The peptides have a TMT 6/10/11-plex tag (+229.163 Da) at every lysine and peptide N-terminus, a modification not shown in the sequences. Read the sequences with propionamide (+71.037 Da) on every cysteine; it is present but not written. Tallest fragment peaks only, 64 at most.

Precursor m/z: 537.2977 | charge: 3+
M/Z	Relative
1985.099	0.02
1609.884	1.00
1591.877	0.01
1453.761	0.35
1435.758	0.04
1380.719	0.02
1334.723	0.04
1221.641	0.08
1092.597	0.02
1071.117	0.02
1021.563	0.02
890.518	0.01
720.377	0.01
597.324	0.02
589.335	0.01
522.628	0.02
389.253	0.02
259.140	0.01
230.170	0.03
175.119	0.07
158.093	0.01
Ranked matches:
  CKEMAELTR	very high, 99%
Chemical formula: C62[13C]8H122N16[15N]2O20S2 | Calculated monoisotopic mass: 1608.8733 Da | Explained intensity: 75% | Measured neutral mass: 1608.871 Da | Order not shown by the fragments: C1-E3
Peak annotations: [(1609.884, "precursor"), (1221.641, "b6"), (175.119, "y1"), (1334.723, "b7"), (1435.758, "b8"), (230.170, "tag ion"), (389.253, "y3"), (1092.597, "b5"), (1021.563, "b4"), (720.377, "y6"), (259.140, "y2-NH3"), (890.518, "b3"), (158.093, "y1-NH3"), (589.335, "y5")]

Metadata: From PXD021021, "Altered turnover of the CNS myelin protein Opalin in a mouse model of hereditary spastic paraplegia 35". Organism(s): Mus musculus. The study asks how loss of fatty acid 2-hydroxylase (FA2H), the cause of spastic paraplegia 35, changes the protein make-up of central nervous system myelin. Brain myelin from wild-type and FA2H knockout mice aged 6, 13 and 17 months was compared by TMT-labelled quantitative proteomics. The sample: material: brain myelin; mixed conditions: wild type and FA2H knockout at 6, 13 and 17 months. The peptides come from proteins digested with trypsin. The mass spectrometer used for acquisition was LTQ Orbitrap Velos. The peak lists were processed by MaxQuant, which moves fragments of known charge to their 1+ m/z.